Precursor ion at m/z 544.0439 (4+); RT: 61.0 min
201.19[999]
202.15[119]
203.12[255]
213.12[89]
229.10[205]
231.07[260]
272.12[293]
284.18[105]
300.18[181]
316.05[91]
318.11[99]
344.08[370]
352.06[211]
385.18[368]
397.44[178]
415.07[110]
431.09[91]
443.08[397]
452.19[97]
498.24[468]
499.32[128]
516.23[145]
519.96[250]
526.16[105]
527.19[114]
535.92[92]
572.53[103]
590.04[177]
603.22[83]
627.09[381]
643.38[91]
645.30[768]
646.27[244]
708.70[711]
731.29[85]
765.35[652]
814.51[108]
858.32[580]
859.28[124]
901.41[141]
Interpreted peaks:
201.19 → a2
229.10 → b2
519.96 → y9(2+)
572.53 → y15(3+)
603.22 → y5
627.09 → y11(2+)
645.30 → b6
646.27 → b6+i
708.70 → y12(2+)
731.29 → y6
765.35 → y13(2+)
814.51 → y14(2+)
858.32 → y15(2+)
901.41 → y8
Call: DITESVLYTLHAVKDEIAR
Confidence: almost certain, 99%
Modified residues: none
Molecular formula: C96H157N25O32
Precursor error: +1.8 ppm
Share of listed intensity explained: 53%
Cleavages seen: 10 of 18
Protein: Uncharacterized protein YppE (yppE, P50833)
Order not fixed by the main ion series: D1-I2, T3-E4, T9-L10, A12-V13, D15-R19

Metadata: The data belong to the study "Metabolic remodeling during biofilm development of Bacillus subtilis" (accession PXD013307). The sample analysed here came from Bacillus subtilis subsp. subtilis NCIB 3610 = ATCC 6051 = DSM 10. The sample: strain: NCIB 3610; material: pellicle biofilm cells; time: 28 h. The digesting enzyme was trypsin. The fragmentation method was HCD. MS2 resolution: low (0.5 m/z tolerance).